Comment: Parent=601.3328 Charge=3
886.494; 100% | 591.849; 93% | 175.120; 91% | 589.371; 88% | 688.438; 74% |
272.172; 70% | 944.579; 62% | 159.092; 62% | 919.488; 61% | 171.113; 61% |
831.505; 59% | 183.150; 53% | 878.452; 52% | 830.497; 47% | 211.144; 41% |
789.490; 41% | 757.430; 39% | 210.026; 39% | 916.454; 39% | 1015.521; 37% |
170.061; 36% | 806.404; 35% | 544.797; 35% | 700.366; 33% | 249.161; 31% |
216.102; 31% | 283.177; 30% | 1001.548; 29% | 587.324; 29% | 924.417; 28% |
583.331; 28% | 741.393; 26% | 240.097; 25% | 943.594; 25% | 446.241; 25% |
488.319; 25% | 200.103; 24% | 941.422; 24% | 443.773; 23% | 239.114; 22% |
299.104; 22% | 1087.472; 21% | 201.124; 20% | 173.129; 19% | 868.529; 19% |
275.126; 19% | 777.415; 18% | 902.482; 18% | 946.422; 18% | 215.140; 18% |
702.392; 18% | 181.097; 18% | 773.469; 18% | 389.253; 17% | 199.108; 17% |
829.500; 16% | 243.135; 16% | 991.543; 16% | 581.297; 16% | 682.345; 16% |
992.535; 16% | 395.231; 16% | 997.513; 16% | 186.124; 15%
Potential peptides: {"YPK[+57.0215]PGTTNPTVTVTLR": 0.40, "[+57.0215]-YPKPGTTNPTVTVTLR": 0.30}
Localization is not certain.
Neutral mass: 1800.977 Da
Peak labels (first sequence):
  175.120 y1+
  186.124 y3-H2O++
  389.253 y3+
  443.773 y8++
  446.241 b3+
  488.319 y4+
  589.371 y5+
  688.438 y6+
  789.490 y7+
  868.529 y8-H2O+
  916.454 b8+

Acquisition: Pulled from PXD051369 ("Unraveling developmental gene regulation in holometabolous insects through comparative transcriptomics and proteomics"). The sample was taken from Bombyx mori. The peptides come from proteins digested with trypsin. For these measurements the instrument was Orbitrap Exploris 480 and fragmentation was done by HCD.